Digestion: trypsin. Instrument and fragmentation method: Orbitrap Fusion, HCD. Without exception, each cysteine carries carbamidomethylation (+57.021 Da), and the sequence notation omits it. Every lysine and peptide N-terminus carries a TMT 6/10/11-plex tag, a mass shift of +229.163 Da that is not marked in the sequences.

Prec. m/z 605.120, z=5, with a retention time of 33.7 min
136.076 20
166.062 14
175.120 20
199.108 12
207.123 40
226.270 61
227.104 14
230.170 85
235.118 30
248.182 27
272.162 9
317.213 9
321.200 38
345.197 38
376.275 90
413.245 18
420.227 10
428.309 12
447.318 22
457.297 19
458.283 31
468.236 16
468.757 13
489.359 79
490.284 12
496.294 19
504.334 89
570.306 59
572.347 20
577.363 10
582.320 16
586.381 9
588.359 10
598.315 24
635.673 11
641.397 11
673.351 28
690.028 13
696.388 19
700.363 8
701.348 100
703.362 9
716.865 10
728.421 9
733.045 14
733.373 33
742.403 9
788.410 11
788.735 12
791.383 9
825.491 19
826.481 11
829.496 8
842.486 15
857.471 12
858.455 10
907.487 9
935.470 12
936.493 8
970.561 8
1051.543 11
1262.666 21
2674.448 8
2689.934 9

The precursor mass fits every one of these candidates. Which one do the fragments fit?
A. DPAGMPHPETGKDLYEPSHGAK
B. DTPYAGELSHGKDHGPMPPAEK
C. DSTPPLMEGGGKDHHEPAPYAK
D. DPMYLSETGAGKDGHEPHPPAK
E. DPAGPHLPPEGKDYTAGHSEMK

Answer: A, DPAGMPHPETGKDLYEPSHGAK.

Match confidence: firm, 99%
Labelled peaks:
136.076: immonium Y
199.108: int PE-CO
207.123: int PH-CO
227.104: int PE
230.170: intact tag
235.118: int PH
321.200: y4²⁺
345.197: b1
376.275: y1
413.245: y6²⁺
447.318: y2
468.236: b7²⁺
468.757: y7-H2O²⁺
504.334: y3
570.306: b4
586.381: int KDL
635.673: b14³⁺
641.397: y4
673.351: y10²⁺
690.028: b15³⁺
696.388: y15³⁺
701.348: b5
728.421: y5
733.045: b16³⁺
733.373: b16³⁺ isotope
825.491: y6
935.470: b7
936.493: y7-H2O